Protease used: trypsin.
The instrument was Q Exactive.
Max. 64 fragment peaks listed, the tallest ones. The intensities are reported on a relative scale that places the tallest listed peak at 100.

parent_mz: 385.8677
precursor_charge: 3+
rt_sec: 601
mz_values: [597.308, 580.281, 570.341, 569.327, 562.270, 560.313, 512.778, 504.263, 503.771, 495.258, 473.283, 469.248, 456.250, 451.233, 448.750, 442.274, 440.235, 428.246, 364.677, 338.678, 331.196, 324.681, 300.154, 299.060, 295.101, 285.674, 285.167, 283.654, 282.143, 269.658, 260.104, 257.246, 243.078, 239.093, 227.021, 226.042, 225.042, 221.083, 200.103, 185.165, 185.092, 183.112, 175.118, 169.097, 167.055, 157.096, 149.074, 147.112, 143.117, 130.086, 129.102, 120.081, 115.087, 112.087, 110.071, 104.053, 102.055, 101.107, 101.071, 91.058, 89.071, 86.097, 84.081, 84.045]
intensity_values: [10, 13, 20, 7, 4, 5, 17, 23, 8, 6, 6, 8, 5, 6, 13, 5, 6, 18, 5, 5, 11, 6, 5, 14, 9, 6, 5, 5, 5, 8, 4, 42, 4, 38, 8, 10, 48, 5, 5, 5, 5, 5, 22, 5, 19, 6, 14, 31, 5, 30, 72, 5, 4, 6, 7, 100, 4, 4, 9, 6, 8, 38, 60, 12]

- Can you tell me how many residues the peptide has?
  Length: 10 residues.

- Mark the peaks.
  Q-NH3 immonium at 84.045, K-NH3 immonium at 84.081, Q immonium at 101.071, K immonium at 101.107, M immonium at 104.053, R-NH3 immonium at 112.087, y1-H2O at 129.102, y1-NH3 at 130.086, y1 at 147.112, y3-H2O(2+) at 157.096, b2-NH3 at 243.078, b2 at 260.104, PSP internal at 282.143, y3 at 331.196, b6(2+) at 364.677, y4 at 428.246, y8-NH3(2+) at 440.235, y8(2+) at 448.750, QRPS internal at 469.248, y9-H2O(2+) at 503.771, y9-NH3(2+) at 504.263, y9(2+) at 512.778

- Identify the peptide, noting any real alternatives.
  MQQRPSPPSK, probability 99%

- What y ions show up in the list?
  y1, y3, y4, y8 and y9.